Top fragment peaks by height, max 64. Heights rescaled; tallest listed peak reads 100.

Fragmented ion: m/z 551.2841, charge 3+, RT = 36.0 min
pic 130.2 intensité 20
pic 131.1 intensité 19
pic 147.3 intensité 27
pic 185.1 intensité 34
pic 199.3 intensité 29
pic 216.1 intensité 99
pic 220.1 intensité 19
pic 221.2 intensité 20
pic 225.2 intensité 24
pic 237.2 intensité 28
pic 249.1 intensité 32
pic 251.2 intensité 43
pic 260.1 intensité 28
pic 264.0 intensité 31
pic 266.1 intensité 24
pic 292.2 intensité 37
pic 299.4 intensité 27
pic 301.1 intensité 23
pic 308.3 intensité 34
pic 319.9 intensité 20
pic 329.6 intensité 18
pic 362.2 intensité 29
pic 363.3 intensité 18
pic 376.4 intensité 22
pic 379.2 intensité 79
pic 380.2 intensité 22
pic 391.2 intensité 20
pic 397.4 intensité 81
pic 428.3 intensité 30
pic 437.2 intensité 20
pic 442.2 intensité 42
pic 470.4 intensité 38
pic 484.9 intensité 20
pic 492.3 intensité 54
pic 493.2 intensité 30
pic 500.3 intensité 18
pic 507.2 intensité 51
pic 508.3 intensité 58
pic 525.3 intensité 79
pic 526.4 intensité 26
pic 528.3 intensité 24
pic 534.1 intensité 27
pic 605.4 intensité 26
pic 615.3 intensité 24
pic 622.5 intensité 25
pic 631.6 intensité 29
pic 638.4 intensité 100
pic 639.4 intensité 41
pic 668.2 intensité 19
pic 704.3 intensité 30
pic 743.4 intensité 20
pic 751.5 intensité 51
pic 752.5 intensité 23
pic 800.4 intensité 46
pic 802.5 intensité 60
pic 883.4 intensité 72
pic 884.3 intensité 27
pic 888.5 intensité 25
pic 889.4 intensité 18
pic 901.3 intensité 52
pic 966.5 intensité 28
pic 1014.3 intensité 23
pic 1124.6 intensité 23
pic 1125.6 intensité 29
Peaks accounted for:
m/z 147.3: y1 +K
m/z 260.1: y2 +L
m/z 397.4: y3 +H
m/z 199.3: y3 2+
m/z 525.3: y4 +Q
m/z 638.4: y5 +I
m/z 319.9: y5 2+
m/z 751.5: y6 +L
m/z 376.4: y6 2+
m/z 966.5: y9 +GGT
m/z 1124.6: y11 +SA
m/z 631.6: y12 2+ +H
m/z 292.2: b2 +C[+57.0215]M
m/z 391.2: b3 +V
m/z 528.3: b4 +H
m/z 615.3: b5 +S
m/z 308.3: b5 2+
m/z 743.4: b7 +AG
m/z 800.4: b8 +G
m/z 901.3: b9 +T
m/z 1014.3: b10 +L
m/z 379.2: y3-H2O
m/z 622.5: y12-H2O 2+
m/z 668.2: b6-H2O
m/z 442.2: b9-H2O 2+
m/z 507.2: y4-H2O or b10 2+
m/z 526.4: y4 isotope
m/z 639.4: y5 isotope
m/z 752.5: y6 isotope
Best hit: C[+57.0215]MVHSAGGTLIQHLK 99%
Elemental formula: C70H118N22O20S2
Precursor mass error: -1.8 ppm
Bond coverage: 13 of 14
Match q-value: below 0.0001
From protein: Acetoacetyl-CoA synthetase (AACS, Q86V21)
Residues: 299-313
Measured neutral mass: 1650.830 Da
Order not shown by the fragments: C1-M2

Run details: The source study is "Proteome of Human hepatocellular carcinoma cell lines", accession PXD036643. Source species: Homo sapiens. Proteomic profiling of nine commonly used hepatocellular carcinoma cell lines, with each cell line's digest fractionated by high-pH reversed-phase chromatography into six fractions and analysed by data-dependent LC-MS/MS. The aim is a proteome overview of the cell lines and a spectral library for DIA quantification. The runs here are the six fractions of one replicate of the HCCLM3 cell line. Recorded for this sample: run type: fraction series; strain: HCCLM3; material: cultured cells; health: hepatocellular carcinoma; medium: DMEM with 10% fetal bovine serum; extract: whole-cell lysate tryptic peptides, high-pH reversed-phase fractionated; fraction: 6. Proteolysis: trypsin. The spectra come from Q Exactive HF, and fragmentation was by HCD. Fragment m/z values are accurate only to about 0.5.